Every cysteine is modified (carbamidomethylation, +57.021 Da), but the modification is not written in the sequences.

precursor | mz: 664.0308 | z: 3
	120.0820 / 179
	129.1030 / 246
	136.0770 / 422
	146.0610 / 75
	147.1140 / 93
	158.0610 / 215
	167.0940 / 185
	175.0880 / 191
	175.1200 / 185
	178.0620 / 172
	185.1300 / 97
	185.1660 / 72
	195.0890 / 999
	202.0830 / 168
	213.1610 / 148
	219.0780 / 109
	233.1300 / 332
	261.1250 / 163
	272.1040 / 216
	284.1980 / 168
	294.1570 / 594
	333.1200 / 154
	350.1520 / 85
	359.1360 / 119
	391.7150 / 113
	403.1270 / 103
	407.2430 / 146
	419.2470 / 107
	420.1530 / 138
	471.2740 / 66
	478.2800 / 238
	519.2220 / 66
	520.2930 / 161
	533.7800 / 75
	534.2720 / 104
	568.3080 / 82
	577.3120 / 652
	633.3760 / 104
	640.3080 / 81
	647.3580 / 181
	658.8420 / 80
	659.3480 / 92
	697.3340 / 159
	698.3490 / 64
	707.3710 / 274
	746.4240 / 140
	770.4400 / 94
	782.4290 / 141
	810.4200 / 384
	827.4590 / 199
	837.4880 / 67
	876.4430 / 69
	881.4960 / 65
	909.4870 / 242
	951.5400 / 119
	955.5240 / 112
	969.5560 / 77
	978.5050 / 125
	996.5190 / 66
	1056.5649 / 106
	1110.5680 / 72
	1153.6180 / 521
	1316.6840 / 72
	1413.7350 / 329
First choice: GHVLAVPYPTQGHITPFR [0.99]
Formula: C93H140N26O23; Monoisotopic mass: 1989.0585 Da; Precursor error: +6.1 ppm; Intensity explained: 60%; Cleavages seen: 15 of 17; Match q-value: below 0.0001
Peak annotations: 175.1200 y1, 419.2470 y3, 520.2930 y4, 633.3760 y5, 770.4400 y6, 827.4590 y7, 955.5240 y8, 1056.5649 y9, 1153.6180 y10, 577.3120 y10^2, 1316.6840 y11, 658.8420 y11^2, 1413.7350 y12, 707.3710 y12^2, 195.0890 b2, 294.1570 b3, 407.2430 b4, 478.2800 b5, 568.3080 y10-H2O^2, 167.0940 a2, 185.1300 internal LA, 185.1660 internal VL-CO, 213.1610 internal VL, 233.1300 internal PY-CO, 261.1250 internal PY, 284.1980 internal VLA, 120.0820 immonium F, 136.0770 immonium Y, 659.3480 y11^2+i

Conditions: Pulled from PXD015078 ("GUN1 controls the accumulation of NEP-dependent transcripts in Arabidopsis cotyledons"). The sample is from Arabidopsis thaliana. Experimental condition: strain: Col-0; genotype: wild type; material: seedlings (cotyledons); treatment: lincomycin; time: 6 days after sowing; extract: soluble protein fraction. Proteins were cut into peptides with trypsin. Spectra from Q Exactive.